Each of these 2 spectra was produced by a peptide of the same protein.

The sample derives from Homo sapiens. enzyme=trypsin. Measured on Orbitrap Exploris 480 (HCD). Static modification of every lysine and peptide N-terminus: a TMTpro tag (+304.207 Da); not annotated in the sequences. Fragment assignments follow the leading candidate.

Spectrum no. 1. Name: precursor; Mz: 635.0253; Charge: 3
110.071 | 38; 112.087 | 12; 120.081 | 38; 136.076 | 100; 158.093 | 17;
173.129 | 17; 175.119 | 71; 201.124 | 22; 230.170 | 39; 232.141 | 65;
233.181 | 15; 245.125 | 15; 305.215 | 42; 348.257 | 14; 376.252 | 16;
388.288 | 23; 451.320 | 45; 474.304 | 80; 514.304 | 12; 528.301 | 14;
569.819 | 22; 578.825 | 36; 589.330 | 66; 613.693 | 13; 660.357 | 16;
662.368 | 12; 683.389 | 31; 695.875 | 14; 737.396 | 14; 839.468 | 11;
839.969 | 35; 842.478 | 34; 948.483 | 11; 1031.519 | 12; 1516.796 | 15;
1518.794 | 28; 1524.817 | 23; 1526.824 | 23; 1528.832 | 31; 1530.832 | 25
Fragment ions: y(4) (474.304), y(1) (175.119), y(5) (589.330), tag ion (305.215), y(1)-17 (158.093), b(1) (376.252), y(2)-17 (245.125), a(1) (348.257), precursor-64(3+) (613.693), imm(R-17) (112.087), y(9)-64 (1031.519), y(8) (948.483)
Match: AKM(ox)MLDDIVSR
Confidence in the match: highly likely
Also possible: AKMM(ox)LDDIVSR (less likely)
Same sequence; the site is what is uncertain.

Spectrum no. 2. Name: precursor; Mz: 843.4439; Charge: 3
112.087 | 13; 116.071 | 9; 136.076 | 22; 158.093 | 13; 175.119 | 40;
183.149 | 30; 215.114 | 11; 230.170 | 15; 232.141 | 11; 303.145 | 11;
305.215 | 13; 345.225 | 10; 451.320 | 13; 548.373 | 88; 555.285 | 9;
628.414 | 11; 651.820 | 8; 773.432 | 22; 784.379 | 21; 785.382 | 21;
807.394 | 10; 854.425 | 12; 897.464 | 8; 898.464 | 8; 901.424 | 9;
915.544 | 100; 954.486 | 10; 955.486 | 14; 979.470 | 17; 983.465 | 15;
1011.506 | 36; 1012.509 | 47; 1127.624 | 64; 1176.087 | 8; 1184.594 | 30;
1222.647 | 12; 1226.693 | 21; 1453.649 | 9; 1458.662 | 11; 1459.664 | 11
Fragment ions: y(9) (915.544), y(11) (1127.624), y(1) (175.119), imm(Y) (136.076), y(14)(2+) (773.432), y(12) (1226.693), b(15)(2+) (979.470), b(6) (983.465), y(1)-17 (158.093), imm(R-17) (112.087), tag ion (305.215), b(5) (854.425), y(6) (628.414), y(2) (232.141), y(2)-17 (215.114), y(3) (345.225), b(11)(2+) (807.394), b(13)(2+) (901.424), b(8)(2+) (651.820)
Match: TSMTEEYRVPDGMVGLIIGR
Confidence in the match: almost certain
Also possible: none

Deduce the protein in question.
Far upstream element-binding protein 2 (KHSRP, Q92945).

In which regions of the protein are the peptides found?
TSMTEEYRVPDGMVGLIIGR (143-162), AKMMLDDIVSR (204-214).

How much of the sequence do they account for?
31 of 711 residues (4%).